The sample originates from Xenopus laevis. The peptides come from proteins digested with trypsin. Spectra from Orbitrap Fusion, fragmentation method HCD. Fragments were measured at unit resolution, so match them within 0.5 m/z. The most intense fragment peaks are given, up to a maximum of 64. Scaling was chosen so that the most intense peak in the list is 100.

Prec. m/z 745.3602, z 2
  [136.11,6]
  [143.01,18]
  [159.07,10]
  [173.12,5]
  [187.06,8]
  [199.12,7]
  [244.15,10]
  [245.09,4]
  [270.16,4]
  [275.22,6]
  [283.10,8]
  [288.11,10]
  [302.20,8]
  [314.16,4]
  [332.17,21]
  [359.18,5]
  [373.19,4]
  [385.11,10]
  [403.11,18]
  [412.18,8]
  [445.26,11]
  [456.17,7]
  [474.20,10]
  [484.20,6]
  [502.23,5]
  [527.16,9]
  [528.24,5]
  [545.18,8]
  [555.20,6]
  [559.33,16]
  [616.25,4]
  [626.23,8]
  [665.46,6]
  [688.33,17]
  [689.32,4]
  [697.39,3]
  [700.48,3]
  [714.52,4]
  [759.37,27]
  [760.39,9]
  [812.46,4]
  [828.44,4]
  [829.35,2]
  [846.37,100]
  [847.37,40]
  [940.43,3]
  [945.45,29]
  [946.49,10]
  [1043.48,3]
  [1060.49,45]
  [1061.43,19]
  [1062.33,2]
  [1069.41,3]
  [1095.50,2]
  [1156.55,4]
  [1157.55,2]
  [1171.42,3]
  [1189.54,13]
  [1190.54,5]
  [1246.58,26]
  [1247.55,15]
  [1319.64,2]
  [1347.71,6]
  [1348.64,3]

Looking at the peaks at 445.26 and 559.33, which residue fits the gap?
The distance between the peaks is 114.07, which fits the residue mass of asparagine (N), 114.04.

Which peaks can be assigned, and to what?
[(275.22, "y3"), (332.17, "y4"), (445.26, "y5"), (559.33, "y6"), (688.33, "y7"), (759.37, "y8"), (846.37, "y9"), (945.45, "y10"), (1060.49, "y11"), (1189.54, "y12"), (1246.58, "y13"), (1347.71, "y14"), (143.01, "b2"), (244.15, "b3"), (545.18, "b6"), (314.16, "y4-H2O"), (828.44, "y9-H2O"), (1043.48, "y11-NH3"), (283.10, "b4-H2O"), (412.18, "b5-H2O"), (527.16, "b6-H2O"), (626.23, "b7-H2O"), (616.25, "a7"), (689.32, "y7 M+1"), (760.39, "y8 M+1"), (847.37, "y9 M+1"), (946.49, "y10 M+1"), (1061.43, "y11 M+1"), (1190.54, "y12 M+1"), (1247.55, "y13 M+1"), (1348.64, "y14 M+1")]

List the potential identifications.
AATGEDVSAENLGGAK (confidence 0.99)